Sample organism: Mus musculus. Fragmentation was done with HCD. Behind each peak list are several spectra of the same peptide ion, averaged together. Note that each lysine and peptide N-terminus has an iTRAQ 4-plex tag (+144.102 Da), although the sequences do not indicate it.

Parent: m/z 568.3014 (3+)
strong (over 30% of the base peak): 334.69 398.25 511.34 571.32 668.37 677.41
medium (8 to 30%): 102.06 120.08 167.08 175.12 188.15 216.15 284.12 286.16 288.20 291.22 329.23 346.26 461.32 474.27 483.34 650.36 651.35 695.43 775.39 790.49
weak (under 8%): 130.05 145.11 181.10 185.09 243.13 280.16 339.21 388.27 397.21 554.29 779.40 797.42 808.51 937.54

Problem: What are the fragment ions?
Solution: y1 +R 175.12, y2 +L 288.20, y4 +GE 474.27, y5 +P 571.32, y5^2 286.16, y6 +P 668.37, y6^2 334.69, y7 +E 797.42, b1 +A 216.15, b2 +L 329.23, y5-NH3 554.29, y6-H2O 650.36, y6-NH3 651.35, y7-H2O 779.40, b3-H3PO4 398.25, b4-H3PO4 511.34, b6-H3PO4 695.43, b6-H2O 775.39, b7-H3PO4 808.51, b8-H3PO4 937.54, a1 188.15, int PS-H2O 167.08, int PS 185.09, int LE 243.13, int PGE 284.12, int PGEL 397.21, imm E 102.06, tag ion 145.11

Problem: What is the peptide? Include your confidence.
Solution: {"ALS[+79.9663]LPSLEPPGELR": "high, 99%"}